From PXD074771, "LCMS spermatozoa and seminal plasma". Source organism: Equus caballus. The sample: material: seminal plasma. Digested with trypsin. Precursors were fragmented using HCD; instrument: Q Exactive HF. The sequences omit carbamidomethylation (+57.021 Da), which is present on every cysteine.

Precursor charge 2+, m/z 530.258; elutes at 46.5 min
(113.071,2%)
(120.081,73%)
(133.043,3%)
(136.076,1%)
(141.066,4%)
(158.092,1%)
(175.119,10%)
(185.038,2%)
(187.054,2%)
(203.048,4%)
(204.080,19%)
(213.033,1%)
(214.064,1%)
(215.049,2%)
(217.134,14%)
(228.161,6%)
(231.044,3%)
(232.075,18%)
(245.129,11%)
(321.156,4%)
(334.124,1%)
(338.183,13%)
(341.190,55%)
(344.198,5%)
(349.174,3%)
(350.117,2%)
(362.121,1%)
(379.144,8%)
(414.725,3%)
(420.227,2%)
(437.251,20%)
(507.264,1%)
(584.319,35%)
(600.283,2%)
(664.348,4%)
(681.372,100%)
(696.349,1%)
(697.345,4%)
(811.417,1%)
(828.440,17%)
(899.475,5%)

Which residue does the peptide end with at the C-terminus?
R = arginine.

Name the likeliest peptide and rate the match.
CAFPFVYR [99%]

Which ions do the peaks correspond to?
120.081 is Imm-F, 133.043 is a1, 136.076 is Imm-Y, 158.092 is y1-NH3, 175.119 is y1, 204.080 is a2, 214.064 is b2-H2O, 217.134 is int(FP-CO), 232.075 is b2, 245.129 is int(FP), 321.156 is y2-NH3, 338.183 is y2, 341.190 is y5 2+, 344.198 is int(PFV), 379.144 is b3, 414.725 is y6 2+, 420.227 is y3-NH3, 437.251 is y3, 507.264 is int(PFVY), 584.319 is y4, 664.348 is y5-NH3, 681.372 is y5, 811.417 is y6-NH3, 828.440 is y6, 899.475 is y7

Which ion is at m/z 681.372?
What appears at m/z 681.372 is y5, namely the last 5 residues (PFVYR), charge 1+.

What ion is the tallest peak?
Peak at m/z 681.372, assigned y5: the last 5 residues (PFVYR), charge 1+.

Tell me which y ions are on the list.
y1, y2, y3, y4, y5, y6 and y7.